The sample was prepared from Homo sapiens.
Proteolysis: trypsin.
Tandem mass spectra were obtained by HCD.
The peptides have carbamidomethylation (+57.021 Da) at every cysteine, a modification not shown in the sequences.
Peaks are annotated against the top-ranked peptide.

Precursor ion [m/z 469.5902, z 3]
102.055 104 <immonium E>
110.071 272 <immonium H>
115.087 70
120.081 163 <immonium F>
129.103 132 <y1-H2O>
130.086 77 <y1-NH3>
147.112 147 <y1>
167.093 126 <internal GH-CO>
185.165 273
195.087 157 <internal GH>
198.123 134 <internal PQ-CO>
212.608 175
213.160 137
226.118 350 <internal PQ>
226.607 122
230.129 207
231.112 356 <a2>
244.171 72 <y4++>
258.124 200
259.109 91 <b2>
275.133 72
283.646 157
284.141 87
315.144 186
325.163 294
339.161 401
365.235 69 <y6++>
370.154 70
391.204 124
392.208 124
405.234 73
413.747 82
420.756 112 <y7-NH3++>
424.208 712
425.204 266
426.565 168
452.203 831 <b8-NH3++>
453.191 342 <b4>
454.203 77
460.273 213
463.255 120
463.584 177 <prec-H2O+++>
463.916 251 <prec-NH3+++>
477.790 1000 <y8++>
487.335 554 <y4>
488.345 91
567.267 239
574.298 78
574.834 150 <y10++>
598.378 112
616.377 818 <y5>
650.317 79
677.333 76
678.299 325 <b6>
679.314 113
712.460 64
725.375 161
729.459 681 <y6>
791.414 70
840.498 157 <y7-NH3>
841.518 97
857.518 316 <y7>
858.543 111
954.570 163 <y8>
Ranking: {"[Gln->pyro-Glu]-QFGHPQIEARIK": "99%"}
Modified residues: cyclisation to pyroglutamate on the N-terminus; Error: +1.5 ppm; Matched intensity: 59%; Protein's organism: Homo sapiens